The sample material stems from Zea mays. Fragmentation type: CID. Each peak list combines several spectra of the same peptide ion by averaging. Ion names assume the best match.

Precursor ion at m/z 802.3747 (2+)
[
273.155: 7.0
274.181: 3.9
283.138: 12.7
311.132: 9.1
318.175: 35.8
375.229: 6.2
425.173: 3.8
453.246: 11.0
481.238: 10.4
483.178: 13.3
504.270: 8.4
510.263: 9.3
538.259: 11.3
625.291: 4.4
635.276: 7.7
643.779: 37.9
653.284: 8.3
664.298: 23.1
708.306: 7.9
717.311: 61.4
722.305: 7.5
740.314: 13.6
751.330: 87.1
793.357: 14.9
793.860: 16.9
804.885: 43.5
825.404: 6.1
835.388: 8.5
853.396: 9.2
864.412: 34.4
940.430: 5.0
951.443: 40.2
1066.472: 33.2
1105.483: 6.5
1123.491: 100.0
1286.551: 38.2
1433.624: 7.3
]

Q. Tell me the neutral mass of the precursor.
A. 1602.735 Da [(m/z − 1.00728) × 2].

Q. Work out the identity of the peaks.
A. 274.181: y(2)+, 283.138: internal FY-CO, 311.132: internal FY, 318.175: b(3)+, 375.229: y(3)+, 453.246: a(4)+, 481.238: b(4)+, 483.178: internal FYGD, 504.270: y(4)+, 510.263: a(5)+, 538.259: b(5)+, 625.291: a(6)+, 635.276: b(6)-H2O+, 643.779: y(11)++, 653.284: b(6)+, 664.298: y(5)+, 708.306: y(12)-H2O++, 717.311: y(12)++, 722.305: b(7)-H2O+, 740.314: b(7)+, 751.330: y(6)+, 793.357: precursor-H2O++, 793.860: precursor-H2O++ iso1, 825.404: a(8)+, 835.388: b(8)-H2O+, 853.396: b(8)+, 864.412: y(7)+, 940.430: b(9)+, 951.443: y(8)+, 1066.472: y(9)+, 1105.483: y(10)-H2O+, 1123.491: y(10)+, 1286.551: y(11)+, 1433.624: y(12)+

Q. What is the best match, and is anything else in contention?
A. GIFYGDSLSC(cam)ETVR, probability 99%

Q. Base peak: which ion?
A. m/z 1123.491, ion y(10)+, the last 10 residues (GDSLSCETVR), charge 1+.

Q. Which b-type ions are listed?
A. b3, b4, b5, b6, b7, b8 and b9.

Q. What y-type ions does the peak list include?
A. y2, y3, y4, y5, y6, y7, y8, y9, y10, y11 and y12.

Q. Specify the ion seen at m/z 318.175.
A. The signal at m/z 318.175 corresponds to b(3)+, namely the first 3 residues (GIF), charge 1+.